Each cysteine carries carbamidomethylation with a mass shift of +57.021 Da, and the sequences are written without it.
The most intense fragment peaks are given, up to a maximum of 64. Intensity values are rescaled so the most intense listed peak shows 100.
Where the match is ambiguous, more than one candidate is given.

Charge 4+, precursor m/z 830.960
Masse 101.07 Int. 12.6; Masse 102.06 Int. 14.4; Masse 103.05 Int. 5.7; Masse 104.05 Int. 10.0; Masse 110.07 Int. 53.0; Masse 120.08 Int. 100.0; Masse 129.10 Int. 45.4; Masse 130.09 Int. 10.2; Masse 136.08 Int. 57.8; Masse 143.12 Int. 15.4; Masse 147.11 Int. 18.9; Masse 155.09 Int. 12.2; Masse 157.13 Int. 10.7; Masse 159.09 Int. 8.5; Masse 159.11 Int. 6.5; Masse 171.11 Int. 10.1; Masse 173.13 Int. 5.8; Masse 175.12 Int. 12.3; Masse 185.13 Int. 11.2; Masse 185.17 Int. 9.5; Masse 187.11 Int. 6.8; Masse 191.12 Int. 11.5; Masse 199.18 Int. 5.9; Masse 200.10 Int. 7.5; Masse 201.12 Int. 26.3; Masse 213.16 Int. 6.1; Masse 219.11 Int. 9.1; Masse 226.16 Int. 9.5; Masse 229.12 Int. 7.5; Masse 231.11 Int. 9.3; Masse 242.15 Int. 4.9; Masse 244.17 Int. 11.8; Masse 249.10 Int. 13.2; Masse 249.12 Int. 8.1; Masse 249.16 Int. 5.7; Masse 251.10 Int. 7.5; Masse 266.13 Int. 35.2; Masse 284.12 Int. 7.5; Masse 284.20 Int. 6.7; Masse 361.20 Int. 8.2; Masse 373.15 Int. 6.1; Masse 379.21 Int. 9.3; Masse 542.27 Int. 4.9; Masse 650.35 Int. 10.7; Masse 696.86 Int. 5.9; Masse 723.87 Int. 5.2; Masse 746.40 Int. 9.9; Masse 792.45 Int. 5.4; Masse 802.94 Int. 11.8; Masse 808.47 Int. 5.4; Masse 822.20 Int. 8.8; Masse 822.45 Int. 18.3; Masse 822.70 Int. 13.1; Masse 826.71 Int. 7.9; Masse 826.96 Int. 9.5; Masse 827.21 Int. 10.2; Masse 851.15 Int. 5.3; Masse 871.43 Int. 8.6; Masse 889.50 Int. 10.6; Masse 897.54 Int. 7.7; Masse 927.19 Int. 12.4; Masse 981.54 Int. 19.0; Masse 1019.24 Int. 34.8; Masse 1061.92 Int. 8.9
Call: HQLYIDETVNSNIPTNLRVLRSILENLR (fairly high)
Modified residues: none
Molecular formula: C145H242N44O45
Calculated monoisotopic mass: 3319.8001 Da
Cleavages seen: 8 of 27
Protein: Fibrinogen beta chain (FGB, P02675)
Residues: 179-206
Organism: Homo sapiens
Precursor neutral mass: 3319.811 Da
Order not fixed by the main ion series: E7-I13, P14-L27
Labelled peaks: 175.12 (y1+), 897.54 (y15++), 851.15 (y22+++), 889.50 (y23+++), 927.19 (y24+++), 981.54 (y25+++), 1019.24 (y26+++), 1061.92 (y27+++), 266.13 (b2+), 379.21 (b3+), 542.27 (b4+), 249.10 (b2-NH3+), 361.20 (b3-H2O+), 826.71 (parent-NH3++++), 101.07 (imm Q), 102.06 (imm E), 110.07 (imm H), 136.08 (imm Y), 826.96 (parent-NH3++++ isotope), 827.21 (parent-NH3++++ 2nd isotope)

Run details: The material is from Homo sapiens. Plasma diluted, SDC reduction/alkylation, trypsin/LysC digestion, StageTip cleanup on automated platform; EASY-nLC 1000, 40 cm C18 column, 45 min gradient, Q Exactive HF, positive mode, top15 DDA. Conditions of this sample: material: blood plasma; clinical group: obesity; extract: undepleted plasma digest. Cleavage enzyme: trypsin. The fragmentation method was HCD.